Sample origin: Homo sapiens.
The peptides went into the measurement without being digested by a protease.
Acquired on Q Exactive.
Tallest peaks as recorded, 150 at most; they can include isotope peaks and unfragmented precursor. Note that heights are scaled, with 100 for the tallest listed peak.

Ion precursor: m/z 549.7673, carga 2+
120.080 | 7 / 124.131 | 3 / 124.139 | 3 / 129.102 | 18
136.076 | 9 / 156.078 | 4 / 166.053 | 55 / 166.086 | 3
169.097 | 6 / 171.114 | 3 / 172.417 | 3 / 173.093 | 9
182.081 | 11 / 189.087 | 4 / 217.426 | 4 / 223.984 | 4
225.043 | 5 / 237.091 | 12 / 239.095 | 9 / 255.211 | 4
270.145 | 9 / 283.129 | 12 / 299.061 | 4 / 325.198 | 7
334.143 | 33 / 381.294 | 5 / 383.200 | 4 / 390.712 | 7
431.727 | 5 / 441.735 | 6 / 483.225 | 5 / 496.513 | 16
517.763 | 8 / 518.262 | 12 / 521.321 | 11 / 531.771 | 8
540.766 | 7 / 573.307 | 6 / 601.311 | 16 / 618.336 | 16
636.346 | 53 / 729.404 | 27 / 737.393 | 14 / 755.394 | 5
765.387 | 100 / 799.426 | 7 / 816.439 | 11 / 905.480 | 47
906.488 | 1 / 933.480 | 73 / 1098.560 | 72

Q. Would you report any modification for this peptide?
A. Yes. Modification list: oxidation on M10.

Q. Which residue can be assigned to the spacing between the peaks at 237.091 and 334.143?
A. The residue mass of proline (P) is 97.053, which matches the gap of 97.052.

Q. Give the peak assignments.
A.
- 166.053: y1 +M(ox)
- 237.091: y2 +A
- 334.143: y3 +P
- 169.097: b2 +AP
- 325.198: b3 +R
- 521.321: b5 +PV
- 636.346: b6 +D
- 765.387: b7 +E
- 383.200: b7²⁺
- 431.727: b8²⁺ +P
- 933.480: b9 +A
- 173.093: y2-CH4SO
- 270.145: y3-CH4SO
- 618.336: b6-H2O
- 737.393: a7
- 905.480: a9
- 540.766: p-H2O²⁺
- 906.488: a9+i

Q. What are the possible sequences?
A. APRPVDEPAM(ox)
Conf.: confident, 99%

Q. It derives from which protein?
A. Mediator of RNA polymerase II transcription subunit 16 (MED16, Q9Y2X0), residues 410 to 419.

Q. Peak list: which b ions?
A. b2, b3, b5, b6, b7, b8 and b9.

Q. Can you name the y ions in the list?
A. y1, y2 and y3.

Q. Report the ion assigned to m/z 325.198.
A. It is b3 at m/z 325.198: the first 3 residues (APR), charge 1+.